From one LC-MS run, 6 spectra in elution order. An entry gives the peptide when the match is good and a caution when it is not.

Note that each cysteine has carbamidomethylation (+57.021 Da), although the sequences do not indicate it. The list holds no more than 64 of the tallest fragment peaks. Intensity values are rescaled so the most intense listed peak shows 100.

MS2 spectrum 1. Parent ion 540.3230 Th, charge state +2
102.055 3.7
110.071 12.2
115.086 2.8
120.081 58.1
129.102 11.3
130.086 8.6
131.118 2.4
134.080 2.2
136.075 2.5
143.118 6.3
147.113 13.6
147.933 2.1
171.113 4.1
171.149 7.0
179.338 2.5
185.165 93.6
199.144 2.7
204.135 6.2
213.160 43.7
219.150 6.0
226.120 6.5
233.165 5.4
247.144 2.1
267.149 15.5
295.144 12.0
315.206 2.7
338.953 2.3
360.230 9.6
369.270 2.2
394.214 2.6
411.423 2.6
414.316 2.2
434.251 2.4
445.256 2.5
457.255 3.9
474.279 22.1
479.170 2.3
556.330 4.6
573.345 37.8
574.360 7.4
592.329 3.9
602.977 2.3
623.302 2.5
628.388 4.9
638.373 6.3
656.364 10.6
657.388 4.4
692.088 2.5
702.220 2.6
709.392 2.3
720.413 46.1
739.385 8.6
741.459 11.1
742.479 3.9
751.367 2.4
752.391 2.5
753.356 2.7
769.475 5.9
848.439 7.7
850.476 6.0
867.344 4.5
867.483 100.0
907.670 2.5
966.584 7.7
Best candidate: LVFFVNGRK (prob. 0.99)
Chemical formula: C52H82N14O11 | Backbone bonds with an ion: 6 of 8
Identified fragments:
102.055 3.7 (?)
110.071 12.2 (?)
115.086 2.8 (?)
120.081 58.1 (imm(F))
129.102 11.3 (y1-H2O)
130.086 8.6 (y1-NH3)
131.118 2.4 (?)
134.080 2.2 (?)
136.075 2.5 (?)
143.118 6.3 (?)
147.113 13.6 (y1)
147.933 2.1 (?)
171.113 4.1 (?)
171.149 7.0 (?)
179.338 2.5 (?)
185.165 93.6 (a2)
199.144 2.7 (?)
204.135 6.2 (?)
213.160 43.7 (b2)
219.150 6.0 (int(VF-CO))
226.120 6.5 (?)
233.165 5.4 (?)
247.144 2.1 (int(VF))
267.149 15.5 (int(FF-CO))
295.144 12.0 (int(FF))
315.206 2.7 (?)
338.953 2.3 (?)
360.230 9.6 (b3)
369.270 2.2 (?)
394.214 2.6 (int(VFF))
411.423 2.6 (?)
414.316 2.2 (?)
434.251 2.4 (y7(2+))
445.256 2.5 (?)
457.255 3.9 (y4-NH3)
474.279 22.1 (y4)
479.170 2.3 (?)
556.330 4.6 (?)
573.345 37.8 (y5)
574.360 7.4 (?)
592.329 3.9 (?)
602.977 2.3 (?)
623.302 2.5 (?)
628.388 4.9 (?)
638.373 6.3 (?)
656.364 10.6 (?)
657.388 4.4 (?)
692.088 2.5 (?)
702.220 2.6 (?)
709.392 2.3 (?)
720.413 46.1 (b6)
739.385 8.6 (?)
741.459 11.1 (?)
742.479 3.9 (?)
751.367 2.4 (?)
752.391 2.5 (?)
753.356 2.7 (?)
769.475 5.9 (?)
848.439 7.7 (?)
850.476 6.0 (?)
867.344 4.5 (?)
867.483 100.0 (y7)
907.670 2.5 (?)
966.584 7.7 (?)

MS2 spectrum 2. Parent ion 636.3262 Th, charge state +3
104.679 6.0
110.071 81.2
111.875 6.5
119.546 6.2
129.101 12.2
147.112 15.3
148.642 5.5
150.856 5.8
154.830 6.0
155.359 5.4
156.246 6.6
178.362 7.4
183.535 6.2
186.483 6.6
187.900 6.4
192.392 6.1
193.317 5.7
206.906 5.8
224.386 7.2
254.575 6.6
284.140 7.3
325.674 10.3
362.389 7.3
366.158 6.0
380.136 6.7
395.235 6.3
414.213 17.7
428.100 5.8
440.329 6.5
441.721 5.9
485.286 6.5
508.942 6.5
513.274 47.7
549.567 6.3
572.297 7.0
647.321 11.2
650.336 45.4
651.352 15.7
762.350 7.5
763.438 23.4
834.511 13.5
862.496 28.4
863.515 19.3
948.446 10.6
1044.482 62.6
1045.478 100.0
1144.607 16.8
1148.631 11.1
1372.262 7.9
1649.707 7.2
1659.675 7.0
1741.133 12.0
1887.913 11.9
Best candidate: RGAEVHLVPWN[+0.9840]HDFTK (prob. 0.90) or RGAEVHLVPWNHDFTK isolated at M+1 (prob. 0.10)
The 1 Da shift has two readings: isotope or deamidation.
Chemical formula: C87H127N25O24 | Backbone bonds with an ion: 10 of 15
Identified fragments for the leading candidate:
104.679 6.0 (?)
110.071 81.2 (imm(H))
111.875 6.5 (?)
119.546 6.2 (?)
129.101 12.2 (?)
147.112 15.3 (y1)
148.642 5.5 (?)
150.856 5.8 (?)
154.830 6.0 (?)
155.359 5.4 (?)
156.246 6.6 (?)
178.362 7.4 (?)
183.535 6.2 (?)
186.483 6.6 (?)
187.900 6.4 (?)
192.392 6.1 (?)
193.317 5.7 (?)
206.906 5.8 (?)
224.386 7.2 (?)
254.575 6.6 (?)
284.140 7.3 (int(PW))
325.674 10.3 (b6(2+))
362.389 7.3 (?)
366.158 6.0 (?)
380.136 6.7 (?)
395.235 6.3 (y3)
414.213 17.7 (b4)
428.100 5.8 (?)
440.329 6.5 (?)
441.721 5.9 (?)
485.286 6.5 (a5)
508.942 6.5 (?)
513.274 47.7 (b5)
549.567 6.3 (?)
572.297 7.0 (?)
647.321 11.2 (y5)
650.336 45.4 (b6)
651.352 15.7 (?)
762.350 7.5 (y6)
763.438 23.4 (b7)
834.511 13.5 (?)
862.496 28.4 (b8)
863.515 19.3 (?)
948.446 10.6 (y7)
1044.482 62.6 (?)
1045.478 100.0 (y8)
1144.607 16.8 (?)
1148.631 11.1 (?)
1372.262 7.9 (?)
1649.707 7.2 (?)
1659.675 7.0 (?)
1741.133 12.0 (?)
1887.913 11.9 (?)

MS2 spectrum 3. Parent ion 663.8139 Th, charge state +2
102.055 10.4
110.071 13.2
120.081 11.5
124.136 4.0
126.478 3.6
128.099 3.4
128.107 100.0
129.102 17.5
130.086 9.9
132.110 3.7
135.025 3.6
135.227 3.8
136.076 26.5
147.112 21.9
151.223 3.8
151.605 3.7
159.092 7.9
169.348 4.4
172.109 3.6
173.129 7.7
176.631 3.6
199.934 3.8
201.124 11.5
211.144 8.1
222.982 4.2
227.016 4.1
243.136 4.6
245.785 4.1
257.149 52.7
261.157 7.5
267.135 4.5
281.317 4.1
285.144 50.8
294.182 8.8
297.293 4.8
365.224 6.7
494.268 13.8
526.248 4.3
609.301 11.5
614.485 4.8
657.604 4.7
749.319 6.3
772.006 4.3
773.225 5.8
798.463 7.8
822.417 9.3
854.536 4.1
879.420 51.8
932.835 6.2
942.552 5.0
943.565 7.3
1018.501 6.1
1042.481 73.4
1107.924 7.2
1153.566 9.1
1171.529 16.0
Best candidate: [+42.0106]-LEYGNVDEAFK (prob. 0.99)
Chemical formula: C60H87N13O21 | Backbone bonds with an ion: 7 of 10
Identified fragments:
102.055 10.4 (imm(E))
110.071 13.2 (?)
120.081 11.5 (imm(F))
124.136 4.0 (?)
126.478 3.6 (?)
128.099 3.4 (?)
128.107 100.0 (a1)
129.102 17.5 (y1-H2O)
130.086 9.9 (y1-NH3)
132.110 3.7 (?)
135.025 3.6 (?)
135.227 3.8 (?)
136.076 26.5 (imm(Y))
147.112 21.9 (y1)
151.223 3.8 (?)
151.605 3.7 (?)
159.092 7.9 (?)
169.348 4.4 (?)
172.109 3.6 (?)
173.129 7.7 (?)
176.631 3.6 (?)
199.934 3.8 (?)
201.124 11.5 (?)
211.144 8.1 (?)
222.982 4.2 (?)
227.016 4.1 (?)
243.136 4.6 (?)
245.785 4.1 (?)
257.149 52.7 (a2)
261.157 7.5 (?)
267.135 4.5 (b2-H2O)
281.317 4.1 (?)
285.144 50.8 (b2)
294.182 8.8 (y2)
297.293 4.8 (?)
365.224 6.7 (y3)
494.268 13.8 (y4)
526.248 4.3 (?)
609.301 11.5 (?)
614.485 4.8 (?)
657.604 4.7 (?)
749.319 6.3 (?)
772.006 4.3 (?)
773.225 5.8 (?)
798.463 7.8 (?)
822.417 9.3 (?)
854.536 4.1 (?)
879.420 51.8 (y8)
932.835 6.2 (?)
942.552 5.0 (?)
943.565 7.3 (?)
1018.501 6.1 (?)
1042.481 73.4 (y9)
1107.924 7.2 (?)
1153.566 9.1 (?)
1171.529 16.0 (y10)

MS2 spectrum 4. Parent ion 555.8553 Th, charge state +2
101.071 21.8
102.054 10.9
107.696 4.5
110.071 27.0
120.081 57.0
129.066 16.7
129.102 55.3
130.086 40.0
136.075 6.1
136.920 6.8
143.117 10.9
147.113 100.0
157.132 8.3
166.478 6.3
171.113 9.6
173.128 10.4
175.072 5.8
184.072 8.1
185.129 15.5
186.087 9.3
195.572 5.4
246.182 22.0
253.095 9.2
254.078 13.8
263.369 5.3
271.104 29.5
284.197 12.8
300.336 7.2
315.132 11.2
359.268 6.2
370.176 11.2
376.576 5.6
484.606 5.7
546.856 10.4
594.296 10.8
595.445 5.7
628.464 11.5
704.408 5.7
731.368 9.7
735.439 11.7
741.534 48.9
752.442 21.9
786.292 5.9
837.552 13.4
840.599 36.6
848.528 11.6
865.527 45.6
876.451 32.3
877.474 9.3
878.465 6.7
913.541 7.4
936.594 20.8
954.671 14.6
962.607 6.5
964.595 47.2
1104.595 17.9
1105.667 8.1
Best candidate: [+42.0106]-NNVIRLLVK (prob. 0.98)
Chemical formula: C50H91N15O13 | Backbone bonds with an ion: 5 of 8
Identified fragments:
101.071 21.8 (?)
102.054 10.9 (?)
107.696 4.5 (?)
110.071 27.0 (?)
120.081 57.0 (?)
129.066 16.7 (a1)
129.102 55.3 (y1-H2O)
130.086 40.0 (y1-NH3)
136.075 6.1 (?)
136.920 6.8 (?)
143.117 10.9 (?)
147.113 100.0 (y1)
157.132 8.3 (?)
166.478 6.3 (?)
171.113 9.6 (?)
173.128 10.4 (?)
175.072 5.8 (?)
184.072 8.1 (?)
185.129 15.5 (?)
186.087 9.3 (?)
195.572 5.4 (?)
246.182 22.0 (y2)
253.095 9.2 (b2-H2O)
254.078 13.8 (b2-NH3)
263.369 5.3 (?)
271.104 29.5 (b2)
284.197 12.8 (?)
300.336 7.2 (?)
315.132 11.2 (?)
359.268 6.2 (y3)
370.176 11.2 (b3)
376.576 5.6 (?)
484.606 5.7 (?)
546.856 10.4 (?)
594.296 10.8 (?)
595.445 5.7 (?)
628.464 11.5 (?)
704.408 5.7 (?)
731.368 9.7 (?)
735.439 11.7 (?)
741.534 48.9 (y6)
752.442 21.9 (b6)
786.292 5.9 (?)
837.552 13.4 (?)
840.599 36.6 (y7)
848.528 11.6 (?)
865.527 45.6 (b7)
876.451 32.3 (?)
877.474 9.3 (?)
878.465 6.7 (?)
913.541 7.4 (?)
936.594 20.8 (a8)
954.671 14.6 (?)
962.607 6.5 (?)
964.595 47.2 (b8)
1104.595 17.9 (?)
1105.667 8.1 (?)

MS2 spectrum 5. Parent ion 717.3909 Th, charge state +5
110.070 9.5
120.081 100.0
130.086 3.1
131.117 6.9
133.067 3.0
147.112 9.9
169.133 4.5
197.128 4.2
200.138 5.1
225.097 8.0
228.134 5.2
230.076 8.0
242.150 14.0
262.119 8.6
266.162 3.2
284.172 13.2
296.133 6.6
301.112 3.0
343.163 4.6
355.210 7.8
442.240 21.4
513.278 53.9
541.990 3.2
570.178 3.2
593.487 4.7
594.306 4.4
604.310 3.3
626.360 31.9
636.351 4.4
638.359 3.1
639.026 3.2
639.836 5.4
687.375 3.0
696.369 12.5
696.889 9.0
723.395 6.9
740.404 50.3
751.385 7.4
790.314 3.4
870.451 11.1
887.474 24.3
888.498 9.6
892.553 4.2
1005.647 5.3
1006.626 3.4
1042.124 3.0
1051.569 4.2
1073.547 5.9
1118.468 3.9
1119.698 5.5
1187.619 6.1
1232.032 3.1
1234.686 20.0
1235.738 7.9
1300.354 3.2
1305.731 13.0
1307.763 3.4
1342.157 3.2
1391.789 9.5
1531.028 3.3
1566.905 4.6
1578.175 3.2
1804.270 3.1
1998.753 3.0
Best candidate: IQTQLQRDHSAIPVINRAQIINDAFNLASAHK (prob. 0.90)
Chemical formula: C156H256N50O47 | Backbone bonds with an ion: 14 of 31
Identified fragments:
110.070 9.5 (imm(H))
120.081 100.0 (imm(F))
130.086 3.1 (y1-NH3)
131.117 6.9 (?)
133.067 3.0 (?)
147.112 9.9 (y1)
169.133 4.5 (int(PV-CO))
197.128 4.2 (int(PV))
200.138 5.1 (int(IN-CO))
225.097 8.0 (int(HS))
228.134 5.2 (int(IN))
230.076 8.0 (int(ND))
242.150 14.0 (b2)
262.119 8.6 (int(FN))
266.162 3.2 (y2-H2O)
284.172 13.2 (y2)
296.133 6.6 (int(HSA))
301.112 3.0 (int(NDA))
343.163 4.6 (int(IND))
355.210 7.8 (y3)
442.240 21.4 (y4)
513.278 53.9 (y5)
541.990 3.2 (?)
570.178 3.2 (?)
593.487 4.7 (?)
594.306 4.4 (y11(2+))
604.310 3.3 (b10(2+))
626.360 31.9 (y6)
636.351 4.4 (?)
638.359 3.1 (?)
639.026 3.2 (?)
639.836 5.4 (b11(2+))
687.375 3.0 (b12-H2O(2+))
696.369 12.5 (b12(2+))
696.889 9.0 (?)
723.395 6.9 (?)
740.404 50.3 (y7)
751.385 7.4 (?)
790.314 3.4 (?)
870.451 11.1 (y8-NH3)
887.474 24.3 (y8)
888.498 9.6 (?)
892.553 4.2 (?)
1005.647 5.3 (?)
1006.626 3.4 (?)
1042.124 3.0 (?)
1051.569 4.2 (?)
1073.547 5.9 (y10)
1118.468 3.9 (?)
1119.698 5.5 (?)
1187.619 6.1 (?)
1232.032 3.1 (?)
1234.686 20.0 (?)
1235.738 7.9 (?)
1300.354 3.2 (?)
1305.731 13.0 (?)
1307.763 3.4 (?)
1342.157 3.2 (?)
1391.789 9.5 (?)
1531.028 3.3 (?)
1566.905 4.6 (?)
1578.175 3.2 (?)
1804.270 3.1 (?)
1998.753 3.0 (?)

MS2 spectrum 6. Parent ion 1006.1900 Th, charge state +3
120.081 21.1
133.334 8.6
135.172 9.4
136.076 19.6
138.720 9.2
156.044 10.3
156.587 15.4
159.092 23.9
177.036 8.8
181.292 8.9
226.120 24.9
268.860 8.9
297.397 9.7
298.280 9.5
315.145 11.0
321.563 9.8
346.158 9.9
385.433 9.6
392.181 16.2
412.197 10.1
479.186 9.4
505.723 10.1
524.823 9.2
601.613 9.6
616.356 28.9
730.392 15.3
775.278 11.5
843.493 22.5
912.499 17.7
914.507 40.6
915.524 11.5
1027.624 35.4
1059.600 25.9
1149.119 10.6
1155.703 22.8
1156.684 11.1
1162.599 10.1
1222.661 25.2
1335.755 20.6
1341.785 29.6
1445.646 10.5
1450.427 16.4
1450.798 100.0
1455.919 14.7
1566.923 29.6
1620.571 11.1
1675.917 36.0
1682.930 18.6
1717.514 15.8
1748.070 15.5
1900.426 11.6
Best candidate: SDRIEPLTFYLDPQWQLALNPSERK (prob. 0.60) or another sequence or form (prob. 0.40)
Identified fragments:
120.081 21.1 (imm(F))
133.334 8.6 (?)
135.172 9.4 (?)
136.076 19.6 (imm(Y))
138.720 9.2 (?)
156.044 10.3 (?)
156.587 15.4 (?)
159.092 23.9 (imm(W))
177.036 8.8 (?)
181.292 8.9 (?)
226.120 24.9 (?)
268.860 8.9 (?)
297.397 9.7 (?)
298.280 9.5 (?)
315.145 11.0 (?)
321.563 9.8 (?)
346.158 9.9 (?)
385.433 9.6 (?)
392.181 16.2 (?)
412.197 10.1 (?)
479.186 9.4 (?)
505.723 10.1 (?)
524.823 9.2 (?)
601.613 9.6 (?)
616.356 28.9 (?)
730.392 15.3 (y6)
775.278 11.5 (?)
843.493 22.5 (?)
912.499 17.7 (?)
914.507 40.6 (y8)
915.524 11.5 (?)
1027.624 35.4 (?)
1059.600 25.9 (?)
1149.119 10.6 (?)
1155.703 22.8 (?)
1156.684 11.1 (?)
1162.599 10.1 (?)
1222.661 25.2 (?)
1335.755 20.6 (?)
1341.785 29.6 (?)
1445.646 10.5 (?)
1450.427 16.4 (?)
1450.798 100.0 (?)
1455.919 14.7 (?)
1566.923 29.6 (?)
1620.571 11.1 (?)
1675.917 36.0 (?)
1682.930 18.6 (?)
1717.514 15.8 (?)
1748.070 15.5 (?)
1900.426 11.6 (?)

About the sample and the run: This one is from Homo sapiens. Enzyme used for proteolysis: trypsin. Fragmentation was carried out by HCD.